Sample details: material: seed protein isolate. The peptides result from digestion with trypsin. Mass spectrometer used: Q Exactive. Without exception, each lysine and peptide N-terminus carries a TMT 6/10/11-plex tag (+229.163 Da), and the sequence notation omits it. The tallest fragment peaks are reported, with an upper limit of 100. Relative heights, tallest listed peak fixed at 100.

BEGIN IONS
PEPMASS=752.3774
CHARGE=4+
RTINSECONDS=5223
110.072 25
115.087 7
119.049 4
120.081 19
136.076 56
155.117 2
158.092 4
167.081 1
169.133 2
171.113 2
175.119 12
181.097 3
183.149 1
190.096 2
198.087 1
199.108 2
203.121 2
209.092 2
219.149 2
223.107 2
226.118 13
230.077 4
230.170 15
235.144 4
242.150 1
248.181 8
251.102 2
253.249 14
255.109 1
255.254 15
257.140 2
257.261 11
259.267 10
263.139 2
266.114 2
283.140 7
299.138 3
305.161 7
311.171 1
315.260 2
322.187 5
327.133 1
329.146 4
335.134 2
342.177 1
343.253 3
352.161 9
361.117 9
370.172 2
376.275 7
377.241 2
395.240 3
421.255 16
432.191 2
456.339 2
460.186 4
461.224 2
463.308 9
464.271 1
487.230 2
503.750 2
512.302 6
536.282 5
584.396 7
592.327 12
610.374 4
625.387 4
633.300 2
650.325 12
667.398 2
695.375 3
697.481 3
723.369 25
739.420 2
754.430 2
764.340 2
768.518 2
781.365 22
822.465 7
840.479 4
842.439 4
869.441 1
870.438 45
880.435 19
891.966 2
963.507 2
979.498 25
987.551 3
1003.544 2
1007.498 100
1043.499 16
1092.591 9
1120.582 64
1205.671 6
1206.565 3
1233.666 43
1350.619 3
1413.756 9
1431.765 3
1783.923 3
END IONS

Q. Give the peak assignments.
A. [(175.119, "y1 +R"), (322.187, "y2 +F"), (421.255, "y3 +V"), (536.282, "y4 +D"), (650.325, "y5 +N"), (781.365, "y6 +M"), (880.435, "y7 +V"), (1043.499, "y8 +Y"), (1206.565, "y9 +Y"), (1350.619, "y11 +GS"), (377.241, "b1 +F"), (464.271, "b2 +S"), (592.327, "b3 +Q"), (723.369, "b4 +M"), (870.438, "b5 +F"), (1007.498, "b6 +H"), (1120.582, "b7 +L"), (1233.666, "b8 +I"), (1431.765, "b10 +PT"), (158.092, "y1-NH3"), (305.161, "y2-NH3"), (633.300, "y5-NH3"), (764.340, "y6-NH3"), (1413.756, "b10-H2O"), (891.966, "b14-H2O^2"), (695.375, "a4"), (842.439, "a5"), (979.498, "a6"), (1092.591, "a7"), (1205.671, "a8"), (171.113, "internal-PT-CO"), (181.097, "internal-PT-H2O"), (199.108, "internal-PT"), (223.107, "internal-SY-CO"), (226.118, "internal-PQ"), (230.077, "internal-ND"), (235.144, "internal-YV-CO"), (251.102, "internal-SY"), (263.139, "internal-YV"), (283.140, "internal-PQG"), (299.138, "internal-YY-CO"), (327.133, "internal-YY"), (329.146, "internal-NDV"), (361.117, "internal-MND"), (370.172, "internal-PQGS"), (460.186, "internal-VMND"), (110.072, "imm. H"), (120.081, "imm. F"), (136.076, "imm. Y"), (230.170, "tag ion")]

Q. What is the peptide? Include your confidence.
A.
1. FSQMFHLIPTPQGSYYVMNDVFR, near certain, 99%